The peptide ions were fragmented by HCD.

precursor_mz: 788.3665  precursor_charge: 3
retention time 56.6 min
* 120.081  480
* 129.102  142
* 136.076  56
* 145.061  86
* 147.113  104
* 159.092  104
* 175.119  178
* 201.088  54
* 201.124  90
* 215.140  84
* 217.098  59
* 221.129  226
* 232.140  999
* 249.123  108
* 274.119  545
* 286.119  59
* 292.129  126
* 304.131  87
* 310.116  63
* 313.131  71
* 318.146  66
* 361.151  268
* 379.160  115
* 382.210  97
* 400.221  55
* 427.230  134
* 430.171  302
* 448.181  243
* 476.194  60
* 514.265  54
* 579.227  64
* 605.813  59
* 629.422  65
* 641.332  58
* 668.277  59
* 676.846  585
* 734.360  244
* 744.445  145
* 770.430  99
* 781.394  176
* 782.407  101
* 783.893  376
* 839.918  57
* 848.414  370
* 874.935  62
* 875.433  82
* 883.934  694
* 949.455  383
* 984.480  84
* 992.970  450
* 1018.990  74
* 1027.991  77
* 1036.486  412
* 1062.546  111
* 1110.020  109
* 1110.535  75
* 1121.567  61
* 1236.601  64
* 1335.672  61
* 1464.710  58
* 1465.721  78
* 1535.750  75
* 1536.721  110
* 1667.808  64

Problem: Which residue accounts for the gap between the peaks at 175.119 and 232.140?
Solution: Difference 57.021, in line with glycine (G) (residue mass 57.021).

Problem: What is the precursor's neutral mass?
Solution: 2362.078 Da [(m/z − 1.00728) × 3].

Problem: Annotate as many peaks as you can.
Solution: 120.081 [imm F]; 145.061 [b1+]; 175.119 [y1+]; 201.088 [internal-AE]; 201.124 [internal-SI]; 232.140 [y2+]; 274.119 [b2-H2O+]; 292.129 [b2+]; 361.151 [b3-H2O+]; 379.160 [b3+]; 448.181 [b4-H2O+]; 579.227 [b5-H2O+]; 605.813 [y11++]; 641.332 [y12++]; 668.277 [b6+]; 676.846 [y13++]; 734.360 [y14++]; 781.394 [y7+]; 783.893 [y15++]; 848.414 [y16++]; 874.935 [y17-H2O++]; 875.433 [y17-H2O++ 13C]; 883.934 [y17++]; 949.455 [y18++]; 992.970 [y19++]; 1036.486 [y20++]; 1062.546 [y10-NH3+]; 1110.020 [y21++]

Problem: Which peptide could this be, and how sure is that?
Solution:
- [Carbamyl]-TFSSMAEVDAAMAARPHSIDGR (99%)

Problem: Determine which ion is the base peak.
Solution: m/z 232.140, ion y2+, the last 2 residues (GR), charge 1+.

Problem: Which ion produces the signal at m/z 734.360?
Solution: You are looking at y14++ at m/z 734.360, which corresponds to the last 14 residues (DAAMAARPHSIDGR), charge 2+.